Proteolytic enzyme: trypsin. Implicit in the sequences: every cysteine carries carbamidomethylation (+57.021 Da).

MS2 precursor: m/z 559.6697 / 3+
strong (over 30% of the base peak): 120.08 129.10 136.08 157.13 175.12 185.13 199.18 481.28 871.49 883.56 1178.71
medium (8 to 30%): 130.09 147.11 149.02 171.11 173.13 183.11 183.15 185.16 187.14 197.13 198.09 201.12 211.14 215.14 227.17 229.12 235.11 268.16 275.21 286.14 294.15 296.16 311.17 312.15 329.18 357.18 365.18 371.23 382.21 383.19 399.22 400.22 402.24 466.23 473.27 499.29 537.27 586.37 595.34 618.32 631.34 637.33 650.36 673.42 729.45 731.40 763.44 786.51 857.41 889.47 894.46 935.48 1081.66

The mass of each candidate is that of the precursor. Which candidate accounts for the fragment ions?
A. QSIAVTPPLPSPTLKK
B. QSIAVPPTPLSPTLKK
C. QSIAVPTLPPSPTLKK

B

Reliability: almost certain
Identified fragments:
- y1-H2O, 129.10
- y1-NH3, 130.09
- y1, 147.11
- b2-H2O, 198.09
- internal AVP, 268.16
- y2, 275.21
- internal SPT, 286.14
- internal PPT, 296.16
- b3-H2O, 311.17
- b3-NH3, 312.15
- b3, 329.18
- internal SIAV, 371.23
- b4-H2O, 382.21
- b4-NH3, 383.19
- internal TPLS, 399.22
- b4, 400.22
- b5-H2O, 481.28
- b5, 499.29
- y6, 673.42
- y7, 786.51
- y8, 883.56
- y10, 1081.66
- y11, 1178.71
Likely also present: AIGDLIATAM[Oxidation]K, 2+, precursor 560.31. Ions: b2 185.13, y2 294.15, b4 357.18, y3 365.18, y4 466.23, y5 537.27, y7 763.44, y9 935.48